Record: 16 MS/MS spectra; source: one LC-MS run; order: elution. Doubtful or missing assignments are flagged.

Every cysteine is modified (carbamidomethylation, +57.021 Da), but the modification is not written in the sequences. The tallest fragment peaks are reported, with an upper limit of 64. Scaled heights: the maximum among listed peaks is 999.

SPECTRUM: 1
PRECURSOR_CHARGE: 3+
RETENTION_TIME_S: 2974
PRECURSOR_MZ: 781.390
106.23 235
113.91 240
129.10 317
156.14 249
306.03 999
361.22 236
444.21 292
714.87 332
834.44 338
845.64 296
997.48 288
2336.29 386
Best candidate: FIEHGEFEKNLYGTSIDSVR isolated at M+1 (possible)
What each peak is: 361.22 (y3); 834.44 (y8); 997.48 (y9)

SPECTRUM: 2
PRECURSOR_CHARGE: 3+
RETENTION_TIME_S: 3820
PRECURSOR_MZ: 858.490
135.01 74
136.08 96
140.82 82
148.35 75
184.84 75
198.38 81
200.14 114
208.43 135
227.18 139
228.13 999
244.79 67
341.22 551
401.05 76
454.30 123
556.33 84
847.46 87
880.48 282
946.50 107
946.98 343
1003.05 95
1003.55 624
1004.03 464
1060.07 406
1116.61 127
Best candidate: LNIIIIAEGAIDRN[Deamidated]GKPISSSYVK isolated at M+1 (possible)
What each peak is: 136.08 (Y immonium); 200.14 (a2); 227.18 (II internal); 228.13 (b2); 341.22 (b3); 454.30 (b4); 880.48 (y8); 946.98 (y18++); 1060.07 (y20++); 1116.61 (y21++)

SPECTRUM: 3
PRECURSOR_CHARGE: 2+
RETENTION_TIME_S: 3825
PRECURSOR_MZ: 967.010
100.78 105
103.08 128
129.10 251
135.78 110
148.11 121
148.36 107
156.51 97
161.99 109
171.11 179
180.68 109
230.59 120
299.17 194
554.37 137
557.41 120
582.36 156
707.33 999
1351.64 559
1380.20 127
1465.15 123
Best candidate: [Acetyl]-KQGLLPLTFADPADYNK (unlikely); K[Acetyl]QGLLPLTFADPADYNK (unlikely)
Positional isomers that this scan does not fully resolve.
What each peak is (top candidate): 129.10 (y1-H2O); 171.11 (b1); 299.17 (b2); 554.37 (a5); 582.36 (b5); 707.33 (y6); 1351.64 (y12)

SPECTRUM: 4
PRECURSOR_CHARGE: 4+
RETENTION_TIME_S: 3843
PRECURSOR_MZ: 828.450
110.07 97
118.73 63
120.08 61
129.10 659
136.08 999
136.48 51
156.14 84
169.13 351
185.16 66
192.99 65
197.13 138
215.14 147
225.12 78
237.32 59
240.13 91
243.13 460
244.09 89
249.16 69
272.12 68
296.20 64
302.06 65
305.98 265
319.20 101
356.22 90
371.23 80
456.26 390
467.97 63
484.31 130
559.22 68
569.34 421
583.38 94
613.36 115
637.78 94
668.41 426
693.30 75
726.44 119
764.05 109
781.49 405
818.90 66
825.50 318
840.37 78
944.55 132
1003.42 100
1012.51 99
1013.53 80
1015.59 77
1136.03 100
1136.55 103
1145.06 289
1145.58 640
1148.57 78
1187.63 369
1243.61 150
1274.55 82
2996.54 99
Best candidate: IEKLELVPVPQSAHGDFYVGDAYLVLHTAK isolated at M+1 (probable); IEKLELVPVPQ[Deamidated]SAHGDFYVGDAYLVLHTAK (unlikely)
The extra dalton could be deamidation or an isotope peak.
Bonds covered: 16 of 29
Stretches of unproven order: I1-E2, P8-V9, P10-Y18, G20-D21, T28-K30
What each peak is (top candidate): 110.07 (H immonium); 120.08 (F immonium); 129.10 (y1-H2O); 136.08 (Y immonium); 169.13 (VP-CO internal); 197.13 (VP internal); 215.14 (a2); 225.12 (b2-H2O); 243.13 (b2); 244.09 (GDA internal); 272.12 (VGD internal); 319.20 (y3); 356.22 (LEL internal); 371.23 (b3); 456.26 (y4); 484.31 (b4); 569.34 (y5); 613.36 (b5); 668.41 (y6); 726.44 (b6); 781.49 (y7); 825.50 (b7); 944.55 (y8); 1012.51 (b18++); 1015.59 (y9); 1136.55 (y21-NH3++); 1145.06 (y21++); 1187.63 (y11)

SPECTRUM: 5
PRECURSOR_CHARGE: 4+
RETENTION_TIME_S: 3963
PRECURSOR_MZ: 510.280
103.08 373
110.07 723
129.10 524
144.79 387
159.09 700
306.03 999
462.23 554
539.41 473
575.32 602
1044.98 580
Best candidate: KKLYAHEVVAHWIAESR isolated at M+1 (possible)
What each peak is: 110.07 (H immonium); 129.10 (b2++); 159.09 (W immonium); 462.23 (y4); 575.32 (y5)

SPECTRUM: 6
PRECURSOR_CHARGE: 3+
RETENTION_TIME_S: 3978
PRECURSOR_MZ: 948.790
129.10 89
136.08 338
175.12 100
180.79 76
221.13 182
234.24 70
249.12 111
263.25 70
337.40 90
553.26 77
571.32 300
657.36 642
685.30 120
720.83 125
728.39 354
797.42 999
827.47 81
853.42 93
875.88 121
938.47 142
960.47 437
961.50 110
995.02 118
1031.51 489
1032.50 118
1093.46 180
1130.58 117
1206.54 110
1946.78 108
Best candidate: ATWNDRFSDIYALCVAYPEPLGER isolated at M+1 (probable)
Bonds covered: 10 of 23
Stretches of unproven order: A1-D9, L13-C14, P18-E19, P20-E23
What each peak is: 136.08 (Y immonium); 175.12 (y1); 571.32 (y5); 685.30 (b11++); 720.83 (b12++); 797.42 (y7); 960.47 (y8); 1031.51 (y9); 1093.46 (b9); 1130.58 (y10); 1206.54 (b10)

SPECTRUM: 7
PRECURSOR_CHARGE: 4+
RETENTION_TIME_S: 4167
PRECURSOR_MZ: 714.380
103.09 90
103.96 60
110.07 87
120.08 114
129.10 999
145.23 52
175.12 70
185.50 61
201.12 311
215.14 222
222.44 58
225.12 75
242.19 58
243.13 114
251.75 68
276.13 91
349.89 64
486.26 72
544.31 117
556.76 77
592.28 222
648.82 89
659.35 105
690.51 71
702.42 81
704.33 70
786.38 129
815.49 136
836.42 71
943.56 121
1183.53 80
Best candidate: DLKEILTLKEVFQIASNDHDAAINR isolated at M+1 (probable)
Bonds covered: 8 of 24
Stretches of unproven order: D1-E4, I5-V11, F12-Q13, S16-H19, A21-N24
What each peak is: 110.07 (H immonium); 120.08 (F immonium); 175.12 (y1); 201.12 (a2); 486.26 (b4); 544.31 (y5); 556.76 (y10++); 592.28 (y11++); 648.82 (y12++); 659.35 (y6); 704.33 (y13-NH3++); 786.38 (y14++)

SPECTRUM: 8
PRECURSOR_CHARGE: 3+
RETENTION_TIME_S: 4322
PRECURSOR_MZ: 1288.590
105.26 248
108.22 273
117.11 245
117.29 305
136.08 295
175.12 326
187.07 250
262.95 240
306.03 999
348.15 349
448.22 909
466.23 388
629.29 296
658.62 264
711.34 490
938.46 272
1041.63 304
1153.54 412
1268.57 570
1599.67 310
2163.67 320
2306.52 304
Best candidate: EGITTYFSGNCTMEDAKLAQDFLDSQNLSAYNTR isolated at M+3 (possible); EGITTYFSGN[Deamidated]CTMEDAKLAQDFLDSQNLSAYNTR isolated at M+2 (unlikely)
The extra dalton could be deamidation or an isotope peak.
What each peak is (top candidate): 136.08 (Y immonium); 175.12 (y1); 187.07 (b2); 711.34 (y6); 938.46 (y8); 1153.54 (y10); 1268.57 (y11)

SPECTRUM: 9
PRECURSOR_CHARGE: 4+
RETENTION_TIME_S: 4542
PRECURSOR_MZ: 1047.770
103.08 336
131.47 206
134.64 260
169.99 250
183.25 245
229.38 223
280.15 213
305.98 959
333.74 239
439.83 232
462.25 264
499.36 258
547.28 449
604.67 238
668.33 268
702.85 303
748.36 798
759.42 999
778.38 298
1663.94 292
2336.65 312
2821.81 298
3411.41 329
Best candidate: AAATDHRQELIECVANSDEQLGEMFLEEKIPSISDLK isolated at M+1 (possible); AAATDHRQELIECVAN[Deamidated]SDEQLGEMFLEEKIPSISDLK (unlikely)
The extra dalton could be deamidation or an isotope peak.
What each peak is (top candidate): 462.25 (y4); 547.28 (b10++); 668.33 (b12++); 748.36 (b13++); 759.42 (y7)

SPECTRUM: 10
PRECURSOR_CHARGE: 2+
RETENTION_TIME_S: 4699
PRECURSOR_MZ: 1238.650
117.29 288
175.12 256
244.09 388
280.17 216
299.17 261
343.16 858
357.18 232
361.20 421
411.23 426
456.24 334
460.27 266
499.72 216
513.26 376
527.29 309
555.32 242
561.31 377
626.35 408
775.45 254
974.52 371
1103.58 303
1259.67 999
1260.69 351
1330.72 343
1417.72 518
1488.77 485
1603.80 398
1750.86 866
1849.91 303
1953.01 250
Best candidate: VLDGAVAVFDASAGVEAQTLTVWR isolated at M+1 (confident)
Bonds covered: 16 of 23
Stretches of unproven order: V1-A5, G14-V15, A17-Q18, T19-L20
What each peak is: 175.12 (y1); 244.09 (DGA internal); 299.17 (GAVA internal); 343.16 (DGAV internal); 357.18 (LDGA internal); 361.20 (y2); 456.24 (b5); 460.27 (y3); 555.32 (b6); 561.31 (y4); 626.35 (b7); 775.45 (y6); 974.52 (y8); 1103.58 (y9); 1259.67 (y11); 1330.72 (y12); 1417.72 (y13); 1488.77 (y14); 1603.80 (y15); 1750.86 (y16); 1849.91 (y17)

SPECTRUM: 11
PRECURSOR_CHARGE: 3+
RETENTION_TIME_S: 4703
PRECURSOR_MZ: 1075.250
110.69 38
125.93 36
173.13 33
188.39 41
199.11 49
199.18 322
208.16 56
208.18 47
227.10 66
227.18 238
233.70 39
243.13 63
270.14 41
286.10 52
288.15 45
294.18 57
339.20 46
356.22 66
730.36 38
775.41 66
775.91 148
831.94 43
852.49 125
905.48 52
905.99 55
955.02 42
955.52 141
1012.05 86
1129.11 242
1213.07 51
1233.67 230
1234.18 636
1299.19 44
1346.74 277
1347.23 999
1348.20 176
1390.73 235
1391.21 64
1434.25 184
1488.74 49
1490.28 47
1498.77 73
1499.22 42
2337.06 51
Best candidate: LLESSPEPLSFIVFIPEWREPPTPALTR isolated at M+2 (probable)
Bonds covered: 9 of 27
Stretches of unproven order: P6-E7, P8-I12, P16-E20, P21-R28
What each peak is: 199.18 (a2); 227.18 (b2); 270.14 (TPA internal); 356.22 (b3); 775.41 (y13++); 775.91 (y13++ isotope); 831.94 (y14++); 852.49 (y8); 905.48 (y15++); 955.02 (y16++); 955.52 (y16++ isotope); 1233.67 (y21++); 1346.74 (y23++)

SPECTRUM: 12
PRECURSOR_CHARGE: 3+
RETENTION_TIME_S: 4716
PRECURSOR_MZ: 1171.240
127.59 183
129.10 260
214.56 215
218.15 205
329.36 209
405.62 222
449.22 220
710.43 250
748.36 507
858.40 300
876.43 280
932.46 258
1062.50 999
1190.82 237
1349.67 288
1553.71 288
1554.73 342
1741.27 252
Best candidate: DKDGKSPLDGAMVVAASSVQGFSTVWQGLECAAK isolated at M+2 (possible)
What each peak is: 129.10 (y1-H2O); 218.15 (y2); 449.22 (y4); 748.36 (y7); 858.40 (y8-H2O); 876.43 (y8); 1062.50 (y9); 1349.67 (y12)

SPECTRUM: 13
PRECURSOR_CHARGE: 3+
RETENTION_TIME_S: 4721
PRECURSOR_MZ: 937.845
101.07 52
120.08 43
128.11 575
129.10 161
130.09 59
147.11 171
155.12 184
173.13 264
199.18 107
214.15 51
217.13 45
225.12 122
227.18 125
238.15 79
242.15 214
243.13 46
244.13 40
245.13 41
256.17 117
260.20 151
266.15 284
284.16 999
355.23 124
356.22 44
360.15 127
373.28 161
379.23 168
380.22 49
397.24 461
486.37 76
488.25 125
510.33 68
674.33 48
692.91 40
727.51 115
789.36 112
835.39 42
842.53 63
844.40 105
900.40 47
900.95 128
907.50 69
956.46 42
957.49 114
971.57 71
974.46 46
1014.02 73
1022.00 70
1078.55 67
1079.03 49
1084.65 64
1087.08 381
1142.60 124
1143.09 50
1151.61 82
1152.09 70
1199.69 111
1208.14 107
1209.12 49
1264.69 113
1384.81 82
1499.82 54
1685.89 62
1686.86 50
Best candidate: [Acetyl]-LQLLEPFDKWDGKDLEDLQILIK (likely)
What each peak is: 101.07 (Q immonium); 120.08 (F immonium); 128.11 (a1); 129.10 (y1-H2O); 130.09 (y1-NH3); 147.11 (y1); 199.18 (LL-CO internal); 214.15 (QL-CO internal); 217.13 (PF-CO internal); 225.12 (LE-H2O internal); 227.18 (LL internal); 242.15 (QL internal); 243.13 (LE internal); 244.13 (DK internal); 245.13 (PF internal); 256.17 (a2); 260.20 (y2); 266.15 (b2-H2O); 284.16 (b2); 355.23 (QLL internal); 356.22 (LLE internal); 360.15 (PFD internal); 373.28 (y3); 379.23 (b3-H2O); 380.22 (b3-NH3); 397.24 (b3); 486.37 (y4); 488.25 (PFDK internal); 510.33 (b4); 674.33 (PFDKW internal); 692.91 (y12++); 727.51 (y6); 789.36 (PFDKWD internal); 842.53 (y7); 907.50 (y15++); 971.57 (y8); 1078.55 (y18-NH3++); 1084.65 (y9); 1087.08 (y18++); 1142.60 (y19-H2O++); 1143.09 (y19-NH3++); 1151.61 (y19++); 1199.69 (y10); 1208.14 (y20++); 1264.69 (y21++); 1384.81 (y12); 1499.82 (y13); 1685.89 (y14)

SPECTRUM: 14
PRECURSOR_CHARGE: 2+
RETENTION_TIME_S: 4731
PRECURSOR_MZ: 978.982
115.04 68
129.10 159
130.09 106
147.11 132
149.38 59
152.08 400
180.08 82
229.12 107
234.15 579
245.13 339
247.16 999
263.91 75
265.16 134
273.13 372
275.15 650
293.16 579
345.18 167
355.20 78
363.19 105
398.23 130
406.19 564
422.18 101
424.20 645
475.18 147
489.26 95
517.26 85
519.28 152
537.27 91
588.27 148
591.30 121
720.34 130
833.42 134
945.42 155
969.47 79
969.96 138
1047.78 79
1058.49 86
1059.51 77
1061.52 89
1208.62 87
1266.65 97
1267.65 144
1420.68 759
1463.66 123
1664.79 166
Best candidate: [Acetyl]-HLMLPDFDLLEDIESK (probable)
Bonds covered: 10 of 15
Stretches of unproven order: P5-L9, D12-I13
What each peak is: 129.10 (y1-H2O); 130.09 (y1-NH3); 147.11 (y1); 152.08 (a1); 180.08 (b1); 229.12 (DL internal); 234.15 (y2); 245.13 (LM internal); 265.16 (a2); 275.15 (b2-H2O); 293.16 (b2); 345.18 (y3-H2O); 363.19 (y3); 406.19 (b3-H2O); 424.20 (b3); 475.18 (PDFD internal); 519.28 (b4-H2O); 591.30 (y5); 720.34 (y6); 833.42 (y7); 1420.68 (y12); 1664.79 (y14)

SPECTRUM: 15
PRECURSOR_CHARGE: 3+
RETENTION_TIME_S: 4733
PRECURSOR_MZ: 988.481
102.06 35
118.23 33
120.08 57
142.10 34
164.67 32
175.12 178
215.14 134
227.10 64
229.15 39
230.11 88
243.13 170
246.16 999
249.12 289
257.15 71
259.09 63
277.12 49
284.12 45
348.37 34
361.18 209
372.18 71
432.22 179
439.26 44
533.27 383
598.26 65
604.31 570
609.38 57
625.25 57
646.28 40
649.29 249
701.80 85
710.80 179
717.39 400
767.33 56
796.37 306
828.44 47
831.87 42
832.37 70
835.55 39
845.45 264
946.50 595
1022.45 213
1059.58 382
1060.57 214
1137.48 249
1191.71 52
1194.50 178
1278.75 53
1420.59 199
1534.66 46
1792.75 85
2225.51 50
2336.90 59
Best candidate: [Acetyl]-SFSERFPEDGPELEEILTQLATADAR (probable)
Bonds covered: 19 of 25
Stretches of unproven order: S1-F2, S3-R5, P7-E8, L13-E14, E15-I16
What each peak is: 102.06 (a1); 120.08 (F immonium); 175.12 (y1); 215.14 (LT internal); 227.10 (PE internal); 230.11 (TQ internal); 243.13 (EL internal); 246.16 (y2); 249.12 (a2); 259.09 (EE internal); 277.12 (b2); 284.12 (GPE internal); 361.18 (y3); 372.18 (ELE internal); 432.22 (y4); 533.27 (y5); 604.31 (y6); 646.28 (b11++); 649.29 (b5); 701.80 (b12-H2O++); 710.80 (b12++); 717.39 (y7); 796.37 (b6); 831.87 (b14++); 832.37 (b14++ isotope); 845.45 (y8); 946.50 (y9); 1022.45 (b8); 1059.58 (y10); 1137.48 (b9); 1194.50 (b10); 1420.59 (b12)

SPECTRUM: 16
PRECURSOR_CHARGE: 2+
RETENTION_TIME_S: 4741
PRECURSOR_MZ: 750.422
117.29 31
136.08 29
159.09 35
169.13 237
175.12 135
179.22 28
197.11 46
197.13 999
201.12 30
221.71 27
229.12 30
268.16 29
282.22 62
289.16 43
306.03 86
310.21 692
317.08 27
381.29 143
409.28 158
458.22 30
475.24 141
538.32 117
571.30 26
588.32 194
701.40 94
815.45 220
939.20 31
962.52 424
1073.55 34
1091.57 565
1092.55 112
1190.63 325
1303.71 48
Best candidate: [Delta:H(2)C(2)]-LGLVEFNILWNR (probable)
Bonds covered: 10 of 11
Stretches of unproven order: L1-G2
What each peak is: 159.09 (W immonium); 169.13 (a2); 175.12 (y1); 197.13 (b2); 201.12 (VE-CO internal); 229.12 (VE internal); 282.22 (a3); 289.16 (y2); 310.21 (b3); 381.29 (a4); 409.28 (b4); 458.22 (y3-NH3); 475.24 (y3); 538.32 (b5); 571.30 (y4-NH3); 588.32 (y4); 701.40 (y5); 815.45 (y6); 962.52 (y7); 1073.55 (y8-H2O); 1091.57 (y8); 1190.63 (y9); 1303.71 (y10)

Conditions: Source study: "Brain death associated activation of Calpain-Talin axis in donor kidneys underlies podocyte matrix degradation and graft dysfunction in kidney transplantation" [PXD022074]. The sample originates from Homo sapiens. The protease here was trypsin. These spectra were measured on Q Exactive HF.